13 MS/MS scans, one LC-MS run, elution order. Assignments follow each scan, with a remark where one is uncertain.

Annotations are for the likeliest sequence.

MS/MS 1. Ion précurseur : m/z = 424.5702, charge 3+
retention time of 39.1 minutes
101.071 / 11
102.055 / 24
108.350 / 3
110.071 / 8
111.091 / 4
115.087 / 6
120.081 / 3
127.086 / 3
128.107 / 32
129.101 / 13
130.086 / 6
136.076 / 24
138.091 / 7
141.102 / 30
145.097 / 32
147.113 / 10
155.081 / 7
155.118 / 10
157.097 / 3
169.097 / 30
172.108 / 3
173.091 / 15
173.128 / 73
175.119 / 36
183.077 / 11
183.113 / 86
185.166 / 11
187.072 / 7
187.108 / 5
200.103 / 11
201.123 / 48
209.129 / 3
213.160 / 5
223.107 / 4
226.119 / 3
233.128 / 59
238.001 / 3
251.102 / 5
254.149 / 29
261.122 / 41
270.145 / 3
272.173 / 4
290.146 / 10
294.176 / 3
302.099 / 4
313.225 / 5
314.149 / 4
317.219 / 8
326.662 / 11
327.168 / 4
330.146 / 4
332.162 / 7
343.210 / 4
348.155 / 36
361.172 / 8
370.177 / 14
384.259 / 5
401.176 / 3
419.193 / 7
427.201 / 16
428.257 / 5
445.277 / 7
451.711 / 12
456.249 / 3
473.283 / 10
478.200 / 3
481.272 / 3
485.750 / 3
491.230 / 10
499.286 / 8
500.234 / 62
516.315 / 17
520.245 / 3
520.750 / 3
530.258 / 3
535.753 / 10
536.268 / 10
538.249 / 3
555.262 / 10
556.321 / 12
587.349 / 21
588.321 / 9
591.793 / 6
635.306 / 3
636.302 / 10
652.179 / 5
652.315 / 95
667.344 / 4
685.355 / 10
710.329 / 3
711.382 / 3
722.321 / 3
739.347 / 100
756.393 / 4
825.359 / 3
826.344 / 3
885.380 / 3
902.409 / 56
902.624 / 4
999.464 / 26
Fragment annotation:
147.113  y1 +K
317.219  y3 +GI
445.277  y4 +Q
516.315  y5 +A
587.349  y6 +A
294.176  y6^2+
313.225  b3 +KAI
384.259  b4 +A
499.286  b5 +D
685.355  b7 +GE
756.393  b8 +A
129.101  y1-H2O
130.086  y1-NH3
428.257  y4-NH3
183.113  b2-NH3
481.272  b5-H2O
270.145  b6-NH3^2+
667.344  b7-H2O
101.071  imm Q
102.055  imm E
Suggested sequence: KAIADGEAAQGIK
Confidence: 0.90
Modifications: none
Matched intensity: 17%
Backbone bonds with an ion: 8 of 12

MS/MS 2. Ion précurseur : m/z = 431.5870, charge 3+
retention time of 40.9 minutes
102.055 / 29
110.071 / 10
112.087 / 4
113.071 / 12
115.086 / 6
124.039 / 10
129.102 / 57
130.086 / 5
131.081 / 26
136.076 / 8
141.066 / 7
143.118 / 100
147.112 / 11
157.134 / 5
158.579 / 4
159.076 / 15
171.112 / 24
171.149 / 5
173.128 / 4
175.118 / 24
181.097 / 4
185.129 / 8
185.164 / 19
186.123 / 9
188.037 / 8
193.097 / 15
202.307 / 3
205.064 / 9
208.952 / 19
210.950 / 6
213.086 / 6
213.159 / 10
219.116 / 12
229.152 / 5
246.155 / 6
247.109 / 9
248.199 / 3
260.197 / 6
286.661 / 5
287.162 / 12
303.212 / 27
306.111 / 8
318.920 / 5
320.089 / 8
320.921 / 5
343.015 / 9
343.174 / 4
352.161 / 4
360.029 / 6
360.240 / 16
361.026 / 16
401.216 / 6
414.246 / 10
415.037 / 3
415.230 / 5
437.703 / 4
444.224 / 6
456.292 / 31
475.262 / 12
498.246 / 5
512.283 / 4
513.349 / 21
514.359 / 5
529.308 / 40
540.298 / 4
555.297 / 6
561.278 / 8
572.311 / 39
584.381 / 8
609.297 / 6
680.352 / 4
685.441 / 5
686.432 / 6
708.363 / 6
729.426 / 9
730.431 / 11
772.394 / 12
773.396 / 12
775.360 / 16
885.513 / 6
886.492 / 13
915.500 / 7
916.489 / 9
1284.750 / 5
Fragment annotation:
147.112  y1 +K
303.212  y2 +R
513.349  y4 +PI
584.381  y5 +A
885.513  y8 +SDV
540.298  y10^2+ +GH
213.159  b2 +VL
609.297  b6
708.363  b7 +V
129.102  y1-H2O
130.086  y1-NH3
185.164  a2
110.071  imm H
112.087  imm R-NH3
Suggested sequence: VLGHSDVAPIRK selected as M+1
Confidence: 0.90
Modifications: none
Matched intensity: 20%
Backbone bonds with an ion: 7 of 11

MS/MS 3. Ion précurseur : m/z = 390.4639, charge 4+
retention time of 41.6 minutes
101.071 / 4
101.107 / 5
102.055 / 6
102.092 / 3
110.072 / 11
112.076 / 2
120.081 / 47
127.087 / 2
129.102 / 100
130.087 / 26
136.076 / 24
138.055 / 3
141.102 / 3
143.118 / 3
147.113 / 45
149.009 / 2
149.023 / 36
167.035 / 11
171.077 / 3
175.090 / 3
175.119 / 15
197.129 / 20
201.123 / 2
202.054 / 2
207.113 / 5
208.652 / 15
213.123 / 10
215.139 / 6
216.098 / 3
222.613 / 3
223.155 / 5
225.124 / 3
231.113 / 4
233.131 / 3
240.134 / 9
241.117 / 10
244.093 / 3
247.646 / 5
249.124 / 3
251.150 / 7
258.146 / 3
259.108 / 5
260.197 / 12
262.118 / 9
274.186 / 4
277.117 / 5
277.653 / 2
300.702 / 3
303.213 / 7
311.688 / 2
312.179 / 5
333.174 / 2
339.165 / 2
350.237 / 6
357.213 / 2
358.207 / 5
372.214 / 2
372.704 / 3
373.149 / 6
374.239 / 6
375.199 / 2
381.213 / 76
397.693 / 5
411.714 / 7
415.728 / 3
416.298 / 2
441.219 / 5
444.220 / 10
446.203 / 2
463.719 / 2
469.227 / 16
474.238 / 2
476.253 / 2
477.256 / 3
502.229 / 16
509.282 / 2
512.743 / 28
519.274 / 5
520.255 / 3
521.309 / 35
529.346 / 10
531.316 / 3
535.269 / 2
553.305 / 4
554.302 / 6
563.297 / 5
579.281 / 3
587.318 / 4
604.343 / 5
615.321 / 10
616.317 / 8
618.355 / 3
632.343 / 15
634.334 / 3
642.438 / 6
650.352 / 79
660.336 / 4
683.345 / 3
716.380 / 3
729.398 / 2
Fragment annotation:
175.119  y1 +R
303.213  y2 +K
416.298  y3 +L
208.652  y3^2+
618.355  y5 +SD
650.352  b6
519.274  b5-H2O
520.255  b5-NH3
632.343  b6-H2O
141.102  a2
101.071  imm Q
101.107  imm K
136.076  imm Y
Suggested sequence: PADRPIYQSDLKR
Confidence: 0.95
Modifications: none
Matched intensity: 19%
Backbone bonds with an ion: 5 of 12

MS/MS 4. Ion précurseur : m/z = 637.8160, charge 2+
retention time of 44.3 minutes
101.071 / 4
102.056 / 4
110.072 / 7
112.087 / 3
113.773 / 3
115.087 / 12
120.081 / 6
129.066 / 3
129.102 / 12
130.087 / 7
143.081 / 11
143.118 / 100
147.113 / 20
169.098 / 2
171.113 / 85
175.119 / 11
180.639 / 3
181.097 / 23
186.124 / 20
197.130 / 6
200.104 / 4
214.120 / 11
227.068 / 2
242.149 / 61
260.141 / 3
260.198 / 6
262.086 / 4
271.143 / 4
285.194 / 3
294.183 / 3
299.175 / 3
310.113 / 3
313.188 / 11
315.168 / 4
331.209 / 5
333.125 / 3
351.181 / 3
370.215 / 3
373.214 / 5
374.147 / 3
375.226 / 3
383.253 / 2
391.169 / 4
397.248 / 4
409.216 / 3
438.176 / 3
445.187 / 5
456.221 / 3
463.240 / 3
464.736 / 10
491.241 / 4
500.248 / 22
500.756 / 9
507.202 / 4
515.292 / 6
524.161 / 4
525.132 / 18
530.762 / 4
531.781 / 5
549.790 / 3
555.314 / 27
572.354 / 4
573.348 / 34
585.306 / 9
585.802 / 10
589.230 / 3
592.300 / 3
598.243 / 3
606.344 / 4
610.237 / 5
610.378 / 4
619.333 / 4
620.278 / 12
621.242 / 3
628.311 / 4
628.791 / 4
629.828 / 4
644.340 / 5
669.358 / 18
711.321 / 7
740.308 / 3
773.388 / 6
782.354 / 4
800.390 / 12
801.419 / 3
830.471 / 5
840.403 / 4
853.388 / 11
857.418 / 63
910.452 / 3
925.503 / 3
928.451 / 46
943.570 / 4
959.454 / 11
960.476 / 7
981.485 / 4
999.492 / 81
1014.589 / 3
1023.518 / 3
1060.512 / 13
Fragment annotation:
175.119  y1 +R
515.292  y4 +PKD
644.340  y5 +E
773.388  y6 +E
959.454  y7 +W
1060.512  y8 +T
530.762  y8^2+
214.120  b2 +NV
315.168  b3 +T
186.124  a2
628.311  parent-H2O^2+
628.791  parent-NH3^2+
102.056  imm E
112.087  imm R-NH3
Suggested sequence: NVTWEEPKDR selected as M+1
Confidence: 0.60

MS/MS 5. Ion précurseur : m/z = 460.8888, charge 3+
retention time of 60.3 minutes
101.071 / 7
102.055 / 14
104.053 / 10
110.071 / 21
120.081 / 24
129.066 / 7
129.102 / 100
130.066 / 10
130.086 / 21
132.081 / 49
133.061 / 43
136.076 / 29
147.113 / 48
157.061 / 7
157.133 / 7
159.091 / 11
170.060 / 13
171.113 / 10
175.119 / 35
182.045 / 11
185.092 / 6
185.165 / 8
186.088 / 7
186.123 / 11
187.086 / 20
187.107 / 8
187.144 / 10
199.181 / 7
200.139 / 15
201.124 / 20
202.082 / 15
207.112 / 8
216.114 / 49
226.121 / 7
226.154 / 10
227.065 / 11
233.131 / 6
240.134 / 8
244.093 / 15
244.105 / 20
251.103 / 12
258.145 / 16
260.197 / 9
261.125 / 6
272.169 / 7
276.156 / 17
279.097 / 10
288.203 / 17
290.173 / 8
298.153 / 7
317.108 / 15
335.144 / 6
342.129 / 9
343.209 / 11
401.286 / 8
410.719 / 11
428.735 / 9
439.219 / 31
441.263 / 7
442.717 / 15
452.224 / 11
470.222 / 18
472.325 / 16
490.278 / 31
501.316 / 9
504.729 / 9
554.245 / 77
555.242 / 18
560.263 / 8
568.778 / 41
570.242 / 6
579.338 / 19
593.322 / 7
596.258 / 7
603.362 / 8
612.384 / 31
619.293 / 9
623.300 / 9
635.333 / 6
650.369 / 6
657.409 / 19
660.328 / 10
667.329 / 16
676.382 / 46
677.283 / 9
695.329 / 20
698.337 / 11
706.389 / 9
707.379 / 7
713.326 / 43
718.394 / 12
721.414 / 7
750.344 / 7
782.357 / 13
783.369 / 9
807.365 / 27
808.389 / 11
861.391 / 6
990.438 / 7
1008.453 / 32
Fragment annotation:
147.113  y1 +K
276.156  y2 +E
439.219  y3 +Y
554.245  y4 +D
667.329  y5 +I
782.357  y6 +D
1008.453  y8 +PE
504.729  y8^2+
568.778  y9^2+ +K
244.105  b2 +GW
713.326  b6
129.102  y1-H2O
130.086  y1-NH3
258.145  y2-H2O
130.066  y2-NH3^2+
990.438  y8-H2O
560.263  y9-NH3^2+
216.114  a2
342.129  int(PED)
470.222  int(KPED)
570.242  int(PEDID)
102.055  imm E
136.076  imm Y
159.091  imm W
Suggested sequence: GWKPEDIDYEK selected as M+1
Confidence: 0.99
Modifications: none
Matched intensity: 39%
Backbone bonds with an ion: 8 of 10

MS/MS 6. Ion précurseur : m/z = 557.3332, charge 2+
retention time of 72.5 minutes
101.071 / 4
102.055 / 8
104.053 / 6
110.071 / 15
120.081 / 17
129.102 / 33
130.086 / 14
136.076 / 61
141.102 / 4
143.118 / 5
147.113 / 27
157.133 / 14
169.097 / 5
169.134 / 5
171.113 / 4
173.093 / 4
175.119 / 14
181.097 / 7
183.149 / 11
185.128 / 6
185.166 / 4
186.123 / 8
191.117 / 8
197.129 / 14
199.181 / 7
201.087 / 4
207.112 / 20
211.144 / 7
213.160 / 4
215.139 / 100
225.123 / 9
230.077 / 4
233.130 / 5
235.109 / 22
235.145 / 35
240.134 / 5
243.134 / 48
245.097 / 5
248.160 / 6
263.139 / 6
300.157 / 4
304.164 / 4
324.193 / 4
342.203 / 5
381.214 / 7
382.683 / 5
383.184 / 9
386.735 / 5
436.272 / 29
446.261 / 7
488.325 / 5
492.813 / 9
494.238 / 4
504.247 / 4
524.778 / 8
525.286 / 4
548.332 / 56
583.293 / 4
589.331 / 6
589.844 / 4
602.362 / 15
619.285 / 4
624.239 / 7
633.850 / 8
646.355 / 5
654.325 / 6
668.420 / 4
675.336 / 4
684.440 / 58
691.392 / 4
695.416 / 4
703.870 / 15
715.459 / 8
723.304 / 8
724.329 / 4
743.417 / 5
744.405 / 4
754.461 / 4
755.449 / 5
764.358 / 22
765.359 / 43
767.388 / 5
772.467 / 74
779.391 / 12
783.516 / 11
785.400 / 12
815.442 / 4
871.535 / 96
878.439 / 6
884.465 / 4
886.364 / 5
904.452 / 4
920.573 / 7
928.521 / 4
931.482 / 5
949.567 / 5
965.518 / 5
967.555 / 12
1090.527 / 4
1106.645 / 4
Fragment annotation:
147.113  y1 +K
248.160  y2 +T
446.261  y4 +PT
602.362  y5 +R
772.467  y7 +GI
386.735  y7^2+
871.535  y8 +V
436.272  y8^2+
492.813  y9^2+ +I
243.134  b2 +EI
342.203  b3 +V
967.555  b9
129.102  y1-H2O
130.086  y1-NH3
754.461  y7-H2O
225.123  b2-H2O
324.193  b3-H2O
381.214  b4-H2O
102.055  a1
215.139  a2
548.332  parent-H2O^2+
143.118  int(GI-CO)
171.113  int(GI)
185.166  int(IV-CO)
213.160  int(IV)
300.157  int(PTT)
Suggested sequence: EIVGIRPTTK
Confidence: 0.99
Modifications: none
Matched intensity: 46%
Backbone bonds with an ion: 7 of 9

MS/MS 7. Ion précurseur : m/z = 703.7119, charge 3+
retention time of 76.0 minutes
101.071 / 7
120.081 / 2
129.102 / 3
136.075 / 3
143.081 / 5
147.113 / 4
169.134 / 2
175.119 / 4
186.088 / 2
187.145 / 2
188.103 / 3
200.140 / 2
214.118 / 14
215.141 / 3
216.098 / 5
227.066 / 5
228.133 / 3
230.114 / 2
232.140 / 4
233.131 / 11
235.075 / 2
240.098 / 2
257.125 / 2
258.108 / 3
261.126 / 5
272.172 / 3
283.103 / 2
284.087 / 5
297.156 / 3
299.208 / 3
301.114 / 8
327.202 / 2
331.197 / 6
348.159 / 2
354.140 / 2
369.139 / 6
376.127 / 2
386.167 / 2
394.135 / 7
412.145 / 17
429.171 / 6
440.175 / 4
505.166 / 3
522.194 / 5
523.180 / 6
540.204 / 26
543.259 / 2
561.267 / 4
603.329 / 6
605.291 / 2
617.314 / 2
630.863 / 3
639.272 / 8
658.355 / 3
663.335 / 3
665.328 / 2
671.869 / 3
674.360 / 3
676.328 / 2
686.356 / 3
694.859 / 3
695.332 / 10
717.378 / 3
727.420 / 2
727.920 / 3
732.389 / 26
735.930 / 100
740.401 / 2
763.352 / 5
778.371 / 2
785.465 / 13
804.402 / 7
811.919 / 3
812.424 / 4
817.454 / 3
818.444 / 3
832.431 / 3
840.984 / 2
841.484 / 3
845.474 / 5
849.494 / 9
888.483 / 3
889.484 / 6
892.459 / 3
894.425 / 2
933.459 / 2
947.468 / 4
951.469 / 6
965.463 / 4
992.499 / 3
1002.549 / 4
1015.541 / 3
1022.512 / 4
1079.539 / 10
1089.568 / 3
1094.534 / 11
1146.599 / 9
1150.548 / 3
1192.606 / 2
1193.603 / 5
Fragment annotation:
175.119  y1 +R
232.140  y2 +G
658.355  y6
892.459  y8 +PH
630.863  y11^2+ +LVR
735.930  y13^2+ +PI
785.465  y14^2+ +V
849.494  y15^2+ +Q
301.114  b3 +ENG
412.145  b4 +Q(-nh3)
540.204  b5 +Q
639.272  b6 +V
727.420  y13-NH3^2+
840.984  y15-NH3^2+
227.066  b2-NH3
283.103  b3-H2O
284.087  b3-NH3
394.135  b4-H2O
522.194  b5-H2O
523.180  b5-NH3
216.098  a2
200.140  int(QV-CO)
228.133  int(QV)
240.098  int(Q(-nh3)Q)
101.071  imm Q
727.920  y13-NH3^2+ 13C
841.484  y15-NH3^2+ 13C
Suggested sequence: ENGQ(-nh3)QVPILVRPHPTVEGR
Confidence: 0.40
Also possible: EN(-nh3)GQQVPILVRPHPTVEGR (0.30)
Localization is not certain.

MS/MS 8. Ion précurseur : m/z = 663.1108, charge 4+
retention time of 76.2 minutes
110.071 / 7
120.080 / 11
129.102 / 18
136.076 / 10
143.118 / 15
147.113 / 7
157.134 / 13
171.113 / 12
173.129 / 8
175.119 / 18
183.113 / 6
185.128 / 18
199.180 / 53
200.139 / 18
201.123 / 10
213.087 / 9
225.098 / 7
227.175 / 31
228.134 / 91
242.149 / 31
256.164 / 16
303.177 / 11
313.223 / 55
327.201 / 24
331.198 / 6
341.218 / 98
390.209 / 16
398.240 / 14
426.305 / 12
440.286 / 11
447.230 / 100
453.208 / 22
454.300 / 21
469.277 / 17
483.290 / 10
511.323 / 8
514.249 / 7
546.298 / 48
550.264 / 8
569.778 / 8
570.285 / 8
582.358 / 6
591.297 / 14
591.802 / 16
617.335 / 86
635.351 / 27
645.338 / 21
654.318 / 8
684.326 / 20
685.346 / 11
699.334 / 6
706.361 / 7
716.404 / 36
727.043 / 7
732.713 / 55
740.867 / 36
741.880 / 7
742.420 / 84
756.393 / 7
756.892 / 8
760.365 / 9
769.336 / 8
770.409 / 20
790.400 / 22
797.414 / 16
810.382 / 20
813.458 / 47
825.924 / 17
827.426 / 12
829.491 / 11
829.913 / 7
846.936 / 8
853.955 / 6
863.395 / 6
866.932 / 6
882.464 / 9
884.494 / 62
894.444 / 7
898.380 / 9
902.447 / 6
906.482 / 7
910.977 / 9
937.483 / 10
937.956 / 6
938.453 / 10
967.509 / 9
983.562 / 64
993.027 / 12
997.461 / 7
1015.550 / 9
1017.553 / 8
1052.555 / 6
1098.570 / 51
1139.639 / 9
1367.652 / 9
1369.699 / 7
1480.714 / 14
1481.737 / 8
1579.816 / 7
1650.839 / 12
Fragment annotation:
175.119  y1 +R
303.177  y3 +GA
390.209  y4 +S
447.230  y5 +G
546.298  y6 +V
617.335  y7 +A
716.404  y8 +V
829.491  y9 +I
1015.550  y11 +GE
1369.699  y14 +PQE
906.482  y17^2+ +K(cam)EK
1098.570  y21^2+
732.713  y21^3+
770.409  y22^3+ +I
228.134  b3 +GGI
341.218  b4 +I
454.300  b5 +I
910.977  b17^2+
967.509  b18^2+ +I
645.338  b18^3+
200.139  a3
313.223  a4
426.305  a5
327.201  int(VAVG)
570.285  int(PDTAK(cam))
699.334  int(PDTAK(cam)E)
Suggested sequence: GGIIIPDTAK(cam)EKPQEGEIVAVGSGAR
Confidence: 0.35
Also possible: GGIIIPDTAKEK(cam)PQEGEIVAVGSGAR (0.35)
Localization is not certain.

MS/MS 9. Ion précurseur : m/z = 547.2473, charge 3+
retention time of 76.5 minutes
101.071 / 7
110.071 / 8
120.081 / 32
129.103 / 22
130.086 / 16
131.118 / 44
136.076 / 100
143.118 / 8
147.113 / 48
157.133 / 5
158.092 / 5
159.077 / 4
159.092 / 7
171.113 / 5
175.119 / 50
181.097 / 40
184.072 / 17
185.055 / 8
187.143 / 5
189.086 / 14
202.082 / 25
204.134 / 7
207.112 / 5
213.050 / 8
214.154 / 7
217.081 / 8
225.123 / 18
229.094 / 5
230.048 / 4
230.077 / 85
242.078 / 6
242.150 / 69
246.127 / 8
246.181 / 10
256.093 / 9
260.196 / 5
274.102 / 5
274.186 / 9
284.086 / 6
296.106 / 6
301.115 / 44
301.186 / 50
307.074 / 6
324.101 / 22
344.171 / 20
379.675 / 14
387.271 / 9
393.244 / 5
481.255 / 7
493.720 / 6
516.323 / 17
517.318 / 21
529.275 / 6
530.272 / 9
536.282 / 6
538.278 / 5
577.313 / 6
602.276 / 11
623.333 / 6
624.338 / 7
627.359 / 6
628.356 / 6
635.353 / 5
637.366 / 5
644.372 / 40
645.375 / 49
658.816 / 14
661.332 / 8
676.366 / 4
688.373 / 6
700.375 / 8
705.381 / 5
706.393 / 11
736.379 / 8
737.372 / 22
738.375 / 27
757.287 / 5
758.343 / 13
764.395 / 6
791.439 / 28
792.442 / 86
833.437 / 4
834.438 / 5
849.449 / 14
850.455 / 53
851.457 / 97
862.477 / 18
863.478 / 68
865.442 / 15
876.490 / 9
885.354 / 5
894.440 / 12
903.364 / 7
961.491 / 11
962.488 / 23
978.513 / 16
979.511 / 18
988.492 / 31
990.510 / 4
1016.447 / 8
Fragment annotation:
147.113  y1 +K
204.134  y2 +G
301.186  y3 +P
676.366  y6 +VFE
894.440  y8 +SM
602.276  y11^2+ +N(deam)GH
658.816  y12^2+ +I
324.101  b2 +YC(cam)
129.103  y1-H2O
130.086  y1-NH3
296.106  a2
110.071  imm H
120.081  imm F
136.076  imm Y
Suggested sequence: YC(cam)IN(deam)GHSMVFEPGK
Confidence: 0.80

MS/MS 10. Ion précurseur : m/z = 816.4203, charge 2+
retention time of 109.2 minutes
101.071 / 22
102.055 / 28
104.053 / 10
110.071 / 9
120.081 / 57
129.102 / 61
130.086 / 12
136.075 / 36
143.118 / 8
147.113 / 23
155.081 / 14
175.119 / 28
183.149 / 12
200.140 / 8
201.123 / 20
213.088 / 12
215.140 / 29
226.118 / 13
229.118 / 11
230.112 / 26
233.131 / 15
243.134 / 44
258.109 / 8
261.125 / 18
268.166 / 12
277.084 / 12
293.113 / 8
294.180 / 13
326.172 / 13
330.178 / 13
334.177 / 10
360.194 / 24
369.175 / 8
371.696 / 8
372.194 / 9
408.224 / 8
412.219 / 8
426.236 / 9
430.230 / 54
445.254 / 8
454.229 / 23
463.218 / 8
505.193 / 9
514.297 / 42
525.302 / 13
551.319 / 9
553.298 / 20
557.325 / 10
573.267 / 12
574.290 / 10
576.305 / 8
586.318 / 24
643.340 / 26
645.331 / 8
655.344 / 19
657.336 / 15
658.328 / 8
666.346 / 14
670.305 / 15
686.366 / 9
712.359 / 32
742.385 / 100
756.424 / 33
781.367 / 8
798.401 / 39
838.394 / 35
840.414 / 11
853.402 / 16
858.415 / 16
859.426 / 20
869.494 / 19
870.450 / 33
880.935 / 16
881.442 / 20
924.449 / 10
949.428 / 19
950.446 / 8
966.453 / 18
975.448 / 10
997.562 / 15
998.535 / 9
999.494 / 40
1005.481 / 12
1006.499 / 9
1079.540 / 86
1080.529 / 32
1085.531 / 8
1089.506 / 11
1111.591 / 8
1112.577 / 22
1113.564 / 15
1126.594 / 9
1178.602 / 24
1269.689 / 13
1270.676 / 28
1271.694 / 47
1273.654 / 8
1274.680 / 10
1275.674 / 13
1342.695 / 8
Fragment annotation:
147.113  y1 +K
551.319  y5
666.346  y6 +N(deam)
781.367  y7 +D
838.394  y8 +G
966.453  y9 +Q
1079.540  y10 +L
1178.602  y11 +V
454.229  b5
553.298  b6 +V
129.102  y1-H2O
130.086  y1-NH3
949.428  y9-NH3
686.366  y13-NH3^2+
426.236  a5
525.302  a6
101.071  imm Q
120.081  imm F
Suggested sequence: ADGPLVLQGDN(deam)GFSLK
Confidence: 0.98
Modifications: deamidation on N11
Matched intensity: 24%
Backbone bonds with an ion: 8 of 15
From protein: Attachment protein (pRL90310, Q1M8D5)

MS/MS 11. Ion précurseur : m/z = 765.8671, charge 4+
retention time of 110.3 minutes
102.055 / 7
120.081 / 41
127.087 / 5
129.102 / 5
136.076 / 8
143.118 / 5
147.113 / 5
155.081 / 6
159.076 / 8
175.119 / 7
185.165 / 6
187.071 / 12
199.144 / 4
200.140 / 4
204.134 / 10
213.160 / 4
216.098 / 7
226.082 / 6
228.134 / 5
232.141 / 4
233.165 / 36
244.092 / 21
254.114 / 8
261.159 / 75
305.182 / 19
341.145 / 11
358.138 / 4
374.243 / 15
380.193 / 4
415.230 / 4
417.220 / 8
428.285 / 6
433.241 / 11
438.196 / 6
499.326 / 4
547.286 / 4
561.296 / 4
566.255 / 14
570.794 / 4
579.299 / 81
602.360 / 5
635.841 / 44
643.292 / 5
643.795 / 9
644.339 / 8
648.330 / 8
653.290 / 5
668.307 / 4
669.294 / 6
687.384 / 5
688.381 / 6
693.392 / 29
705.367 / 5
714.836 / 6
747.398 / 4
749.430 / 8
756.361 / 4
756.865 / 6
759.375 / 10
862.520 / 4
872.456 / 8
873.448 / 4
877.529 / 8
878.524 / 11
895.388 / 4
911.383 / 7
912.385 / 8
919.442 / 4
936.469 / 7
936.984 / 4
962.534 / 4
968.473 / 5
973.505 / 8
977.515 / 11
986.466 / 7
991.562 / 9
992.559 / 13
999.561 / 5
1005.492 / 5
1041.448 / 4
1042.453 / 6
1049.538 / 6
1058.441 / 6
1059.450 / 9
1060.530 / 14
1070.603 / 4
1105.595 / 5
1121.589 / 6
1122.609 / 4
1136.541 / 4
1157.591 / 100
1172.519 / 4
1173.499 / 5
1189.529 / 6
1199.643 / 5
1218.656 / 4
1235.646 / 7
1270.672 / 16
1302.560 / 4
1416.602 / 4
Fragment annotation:
175.119  y1 +R
895.388  y7
1042.453  y8 +F
1189.529  y9 +F
714.836  y12^2+ +PAA
213.160  b2 +VI
919.442  b8
648.330  y5-H2O
1172.519  y9-NH3
185.165  a2
102.055  imm E
120.081  imm F
Suggested sequence: VIFMDQGQIVEQNEPAAFFDNPQHER selected as M+1
Confidence: 0.35

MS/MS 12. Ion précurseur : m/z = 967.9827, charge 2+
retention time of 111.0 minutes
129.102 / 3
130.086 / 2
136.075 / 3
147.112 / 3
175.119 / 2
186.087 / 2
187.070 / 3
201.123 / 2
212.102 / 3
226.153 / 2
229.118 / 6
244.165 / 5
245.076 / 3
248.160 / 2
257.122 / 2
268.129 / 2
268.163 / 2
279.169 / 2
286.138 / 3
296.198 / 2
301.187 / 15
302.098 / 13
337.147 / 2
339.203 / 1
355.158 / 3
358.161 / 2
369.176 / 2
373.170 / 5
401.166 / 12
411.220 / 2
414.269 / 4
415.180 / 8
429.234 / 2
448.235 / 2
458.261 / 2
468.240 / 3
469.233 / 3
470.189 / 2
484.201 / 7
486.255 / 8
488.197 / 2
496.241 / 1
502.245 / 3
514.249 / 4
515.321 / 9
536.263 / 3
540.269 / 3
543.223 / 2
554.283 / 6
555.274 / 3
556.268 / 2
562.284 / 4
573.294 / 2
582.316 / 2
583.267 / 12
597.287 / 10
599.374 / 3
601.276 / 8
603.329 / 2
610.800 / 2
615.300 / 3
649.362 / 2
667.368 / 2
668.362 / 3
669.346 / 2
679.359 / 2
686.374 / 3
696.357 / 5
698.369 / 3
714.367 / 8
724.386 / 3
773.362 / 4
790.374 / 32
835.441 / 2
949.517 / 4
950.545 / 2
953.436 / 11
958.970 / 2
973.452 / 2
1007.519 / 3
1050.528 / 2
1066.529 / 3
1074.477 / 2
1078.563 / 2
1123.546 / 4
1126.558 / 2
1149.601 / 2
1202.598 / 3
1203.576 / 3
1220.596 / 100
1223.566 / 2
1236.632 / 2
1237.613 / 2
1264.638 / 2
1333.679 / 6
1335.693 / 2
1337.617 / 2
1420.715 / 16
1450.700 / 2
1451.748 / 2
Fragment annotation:
147.112  y1 +K
248.160  y2 +T
448.235  y4 +AE
562.284  y5 +N
790.374  y7 +PM
953.436  y8 +Y
1066.529  y9 +L
1123.546  y10 +G
1220.596  y11 +P
610.800  y11^2+
1333.679  y12 +L
1420.715  y13 +S
229.118  b2 +ID
358.161  b3 +E
415.180  b4 +G
514.249  b5 +V
601.276  b6 +S
714.367  b7 +L
129.102  y1-H2O
130.086  y1-NH3
1202.598  y11-H2O
1203.576  y11-NH3
496.241  b5-H2O
583.267  b6-H2O
696.357  b7-H2O
201.123  a2
486.255  a5
686.374  a7
958.970  parent-NH3^2+
186.087  int(NA)
187.070  int(EG)
245.076  int(DE)
268.129  int(EGV-H2O)
268.163  int(LPG)
286.138  int(EGV)
302.098  int(DEG)
373.170  int(EGVS)
401.166  int(DEGV)
543.223  int(PMNAE)
136.075  imm Y
Suggested sequence: IDEGVSLPGLYPMNAETK selected as M+1
Confidence: 0.99
Modifications: none
Matched intensity: 64%
Backbone bonds with an ion: 14 of 17

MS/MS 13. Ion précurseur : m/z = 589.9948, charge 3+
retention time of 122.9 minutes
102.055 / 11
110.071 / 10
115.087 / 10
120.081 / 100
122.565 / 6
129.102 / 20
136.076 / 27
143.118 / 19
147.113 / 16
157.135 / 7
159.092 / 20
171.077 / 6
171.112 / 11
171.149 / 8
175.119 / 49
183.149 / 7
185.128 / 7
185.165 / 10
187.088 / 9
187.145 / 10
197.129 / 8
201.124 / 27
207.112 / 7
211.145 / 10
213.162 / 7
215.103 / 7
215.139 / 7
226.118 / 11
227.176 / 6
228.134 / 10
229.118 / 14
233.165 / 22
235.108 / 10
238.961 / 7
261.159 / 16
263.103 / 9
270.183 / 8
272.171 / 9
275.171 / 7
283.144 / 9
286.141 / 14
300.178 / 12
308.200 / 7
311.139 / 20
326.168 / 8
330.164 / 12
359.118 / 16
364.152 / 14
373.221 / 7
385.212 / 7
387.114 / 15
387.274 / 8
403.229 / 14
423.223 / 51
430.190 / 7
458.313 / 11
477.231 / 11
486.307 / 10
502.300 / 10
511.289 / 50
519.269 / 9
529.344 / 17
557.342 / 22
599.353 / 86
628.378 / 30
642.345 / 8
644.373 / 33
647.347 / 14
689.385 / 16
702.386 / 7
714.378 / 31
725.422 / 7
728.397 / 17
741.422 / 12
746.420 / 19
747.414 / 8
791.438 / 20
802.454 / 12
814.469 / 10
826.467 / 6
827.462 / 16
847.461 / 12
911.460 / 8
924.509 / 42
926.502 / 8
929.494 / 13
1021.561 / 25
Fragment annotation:
175.119  y1 +R
403.229  y3 +ID
502.300  y4 +V
599.353  y5 +P
300.178  y5^2+
714.378  y6 +D
827.462  y7 +L
924.509  y8 +P
1021.561  y9 +P
511.289  y9^2+
261.159  b2 +LF
477.231  b4 +TD
647.347  b6 +LG
746.420  b7 +V
728.397  b7-H2O
233.165  a2
270.183  int(LGV)
286.141  int(DLG)
326.168  int(PLD)
330.164  int(TDL)
364.152  int(FTD)
423.223  int(PPLD)
120.081  imm F
Suggested sequence: LFTDLGVPPLDPVIDR selected as M+1
Confidence: 0.99
Modifications: none
Matched intensity: 46%
Backbone bonds with an ion: 11 of 15

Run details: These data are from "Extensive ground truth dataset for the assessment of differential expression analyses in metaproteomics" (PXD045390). The proteins had been digested by trypsin. Mass spectrometer: Orbitrap Exploris 480. Fragmentation method: HCD.